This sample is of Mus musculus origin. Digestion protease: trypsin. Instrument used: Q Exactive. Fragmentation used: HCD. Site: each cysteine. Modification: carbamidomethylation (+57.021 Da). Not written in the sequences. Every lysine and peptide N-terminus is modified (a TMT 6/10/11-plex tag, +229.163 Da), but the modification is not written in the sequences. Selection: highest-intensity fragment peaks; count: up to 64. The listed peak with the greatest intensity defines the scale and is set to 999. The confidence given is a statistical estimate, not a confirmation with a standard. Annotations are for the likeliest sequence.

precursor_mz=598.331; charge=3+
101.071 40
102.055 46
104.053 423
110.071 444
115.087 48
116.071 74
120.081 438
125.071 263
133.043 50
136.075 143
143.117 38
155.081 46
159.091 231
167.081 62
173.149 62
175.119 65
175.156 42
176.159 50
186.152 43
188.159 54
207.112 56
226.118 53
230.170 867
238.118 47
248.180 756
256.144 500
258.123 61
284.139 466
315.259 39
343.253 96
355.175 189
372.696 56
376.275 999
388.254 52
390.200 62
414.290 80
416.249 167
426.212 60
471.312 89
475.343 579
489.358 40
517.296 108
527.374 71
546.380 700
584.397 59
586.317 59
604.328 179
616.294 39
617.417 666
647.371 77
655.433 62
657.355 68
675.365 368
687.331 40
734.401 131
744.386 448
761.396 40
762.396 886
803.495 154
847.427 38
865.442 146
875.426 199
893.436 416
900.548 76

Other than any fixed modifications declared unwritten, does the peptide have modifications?
Nope.

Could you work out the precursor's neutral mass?
Applying (m/z − 1.00728) × 3 yields 1791.971 Da.

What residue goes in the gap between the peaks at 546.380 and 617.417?
The separation is 71.037, consistent with alanine (A) at residue mass 71.037.

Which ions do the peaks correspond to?
y1 at 376.275 | y2 at 475.343 | y3 at 546.380 | y4 at 617.417 | y5 at 803.495 | y6 at 900.548 | b1 at 416.249 | b2 at 517.296 | b3 at 604.328 | b4 at 675.365 | b5 at 762.396 | b6 at 893.436 | b3-H2O at 586.317 | b4-H2O at 657.355 | b5-H2O at 744.386 | b6-H2O at 875.426 | a1 at 388.254 | a4 at 647.371 | a5 at 734.401 | a6 at 865.442 | int(PW-CO) at 256.144 | int(WA) at 258.123 | int(PW) at 284.139 | int(PWA) at 355.175 | int(PWAA) at 426.212 | M immonium at 104.053 | W immonium at 159.091 | tag ion at 230.170

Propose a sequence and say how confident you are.
WTSASMPWAAVK [0.99]

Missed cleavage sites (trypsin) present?
Zero.

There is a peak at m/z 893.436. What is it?
It is b6 at m/z 893.436: the first 6 residues (WTSASM), charge 1+.